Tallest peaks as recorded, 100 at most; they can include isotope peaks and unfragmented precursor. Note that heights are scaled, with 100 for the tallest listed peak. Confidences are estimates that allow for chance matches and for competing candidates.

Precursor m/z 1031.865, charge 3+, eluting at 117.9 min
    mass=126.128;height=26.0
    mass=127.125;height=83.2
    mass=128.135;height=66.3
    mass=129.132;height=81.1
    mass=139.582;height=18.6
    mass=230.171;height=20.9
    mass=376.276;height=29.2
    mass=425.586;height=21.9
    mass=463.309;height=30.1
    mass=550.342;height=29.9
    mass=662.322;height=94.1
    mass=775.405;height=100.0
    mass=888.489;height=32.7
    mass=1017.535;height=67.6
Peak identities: 376.276 is y1, 463.309 is y2, 550.342 is y3, 662.322 is b4, 775.405 is b5, 888.489 is b6, 1017.535 is b7, 230.171 is intact tag, 126.128 is reporter, 127.125 is reporter, 128.135 is reporter, 129.132 is reporter
Putative peptide: [+229.1629]-SSEELIETLEDNQVQLQNLMSSK[+229.1629] [high, 90%]
Modified residues: a TMT 6/10/11-plex tag on the N-terminus and a TMT 6/10/11-plex tag on K23; Formula: C125[13C]8H223N31[15N]2O48S; Explained intensity: 94%; Backbone bonds with an ion: 7 of 22; Organism: Danio rerio; Neutral mass: 3092.573 Da

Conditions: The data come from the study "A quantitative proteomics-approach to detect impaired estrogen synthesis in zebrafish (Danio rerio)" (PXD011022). Sample species: Danio rerio. Recorded for this sample: material: testis; time: 21 days exposure. Protein cleavage by trypsin. Spectrometer: Q Exactive.